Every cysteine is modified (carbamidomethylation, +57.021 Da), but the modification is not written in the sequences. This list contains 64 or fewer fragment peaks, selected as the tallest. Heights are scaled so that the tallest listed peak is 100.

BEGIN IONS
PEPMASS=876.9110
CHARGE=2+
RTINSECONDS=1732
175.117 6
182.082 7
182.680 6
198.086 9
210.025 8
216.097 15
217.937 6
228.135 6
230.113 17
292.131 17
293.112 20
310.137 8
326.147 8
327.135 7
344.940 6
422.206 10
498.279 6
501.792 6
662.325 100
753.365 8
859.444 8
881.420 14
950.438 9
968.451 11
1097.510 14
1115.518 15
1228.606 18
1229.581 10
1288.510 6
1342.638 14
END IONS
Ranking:
  VSTNDVHQSFINTQY - 0.99
Elemental formula: C76H113N21O27 | Backbone bonds with an ion: 8 of 14 | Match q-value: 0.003 | Measured neutral mass: 1751.807 Da | Order taken from the database: V1-H7
Annotated peaks: 293.112 -> y2-NH3, 1228.606 -> b11, 292.131 -> y2-H2O, 1115.518 -> b10, 1097.510 -> b10-H2O, 1342.638 -> b12, 881.420 -> b8, 968.451 -> b9, 950.438 -> b9-H2O, 753.365 -> b7, 310.137 -> y2, 182.082 -> y1

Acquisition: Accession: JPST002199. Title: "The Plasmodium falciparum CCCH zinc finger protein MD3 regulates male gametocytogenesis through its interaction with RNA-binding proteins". BioID proximity labelling in gametocytes, streptavidin enrichment of biotinylated proteins, then LC-MS/MS proteomics. Sample conditions: organism: Plasmodium falciparum. The digest was prepared with trypsin. Ion dissociation was performed by HCD.